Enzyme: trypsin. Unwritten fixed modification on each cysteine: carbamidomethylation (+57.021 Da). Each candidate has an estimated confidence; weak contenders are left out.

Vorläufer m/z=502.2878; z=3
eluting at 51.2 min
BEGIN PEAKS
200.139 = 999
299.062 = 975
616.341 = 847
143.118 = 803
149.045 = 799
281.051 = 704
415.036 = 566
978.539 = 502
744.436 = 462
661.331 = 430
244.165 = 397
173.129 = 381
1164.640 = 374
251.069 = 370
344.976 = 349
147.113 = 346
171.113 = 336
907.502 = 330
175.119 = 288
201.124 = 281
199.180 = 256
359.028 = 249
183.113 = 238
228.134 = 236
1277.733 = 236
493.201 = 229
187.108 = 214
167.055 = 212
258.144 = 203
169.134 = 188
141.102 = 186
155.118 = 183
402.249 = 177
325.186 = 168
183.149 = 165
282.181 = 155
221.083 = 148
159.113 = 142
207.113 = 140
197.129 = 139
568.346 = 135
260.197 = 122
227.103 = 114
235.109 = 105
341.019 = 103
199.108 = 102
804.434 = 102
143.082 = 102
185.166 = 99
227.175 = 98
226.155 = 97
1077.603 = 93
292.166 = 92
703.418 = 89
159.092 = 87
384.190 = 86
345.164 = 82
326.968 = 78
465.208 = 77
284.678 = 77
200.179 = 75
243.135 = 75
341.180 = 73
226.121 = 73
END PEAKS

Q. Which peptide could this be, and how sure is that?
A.
1. NLLSVAYKN(+0.98)VVGAR (prob. 95%)

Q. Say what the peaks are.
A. [(175.119, "y1"), (200.139, "a2"), (228.134, "b2"), (258.144, "int(SVA)"), (402.249, "y4"), (616.341, "y6"), (744.436, "y7"), (907.502, "y8"), (978.539, "y9"), (1077.603, "y10"), (1164.640, "y11"), (1277.733, "y12")]

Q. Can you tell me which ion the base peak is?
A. m/z 200.139 is identified as a2, representing the first 2 residues (NL), charge 1+, minus CO.

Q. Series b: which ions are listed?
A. b2.

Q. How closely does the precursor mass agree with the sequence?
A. The calculated m/z comes out at 502.2876, for an error of +0.4 ppm.

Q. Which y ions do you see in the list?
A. y1, y4, y6, y7, y8, y9, y10, y11 and y12.